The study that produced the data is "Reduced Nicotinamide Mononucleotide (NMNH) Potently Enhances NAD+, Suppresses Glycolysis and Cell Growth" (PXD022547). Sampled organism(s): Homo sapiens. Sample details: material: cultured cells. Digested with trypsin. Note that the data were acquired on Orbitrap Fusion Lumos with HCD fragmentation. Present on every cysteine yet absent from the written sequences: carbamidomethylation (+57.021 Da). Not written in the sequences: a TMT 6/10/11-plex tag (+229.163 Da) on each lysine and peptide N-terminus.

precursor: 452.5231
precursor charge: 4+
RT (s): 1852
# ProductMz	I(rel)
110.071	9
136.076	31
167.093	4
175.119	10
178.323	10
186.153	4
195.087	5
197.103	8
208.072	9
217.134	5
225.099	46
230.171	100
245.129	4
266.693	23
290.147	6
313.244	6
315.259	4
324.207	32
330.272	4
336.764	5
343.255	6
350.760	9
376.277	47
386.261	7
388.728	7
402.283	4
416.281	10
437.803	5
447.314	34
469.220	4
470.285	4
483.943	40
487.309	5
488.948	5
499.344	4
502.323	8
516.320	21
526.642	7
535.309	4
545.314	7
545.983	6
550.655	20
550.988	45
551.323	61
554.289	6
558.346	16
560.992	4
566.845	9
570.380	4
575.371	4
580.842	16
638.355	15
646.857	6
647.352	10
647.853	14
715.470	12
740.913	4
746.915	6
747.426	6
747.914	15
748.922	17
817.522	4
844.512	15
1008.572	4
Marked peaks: 230.171 whole tag, 266.693 y2(2+), 315.259 a1, 324.207 y3(2+), 343.255 b1, 350.760 b2(2+), 376.277 y1, 388.728 y4(2+), 416.281 b3(2+), 488.948 y8(3+), 516.320 b5(2+), 554.289 y7(2+), 580.842 b6(2+), 638.355 b7(2+)
Potential peptides:
#1 LKMAEEDRK: 99%
Formula: C70[13C]12H142N17[15N]3O22S; Calculated monoisotopic mass: 1806.0642 Da; Error: -0.5 ppm; Explained intensity: 34%; Backbone bonds with an ion: 7 of 8; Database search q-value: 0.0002; Observed mass: 1806.063 Da; Stretches of unproven order: A4-E5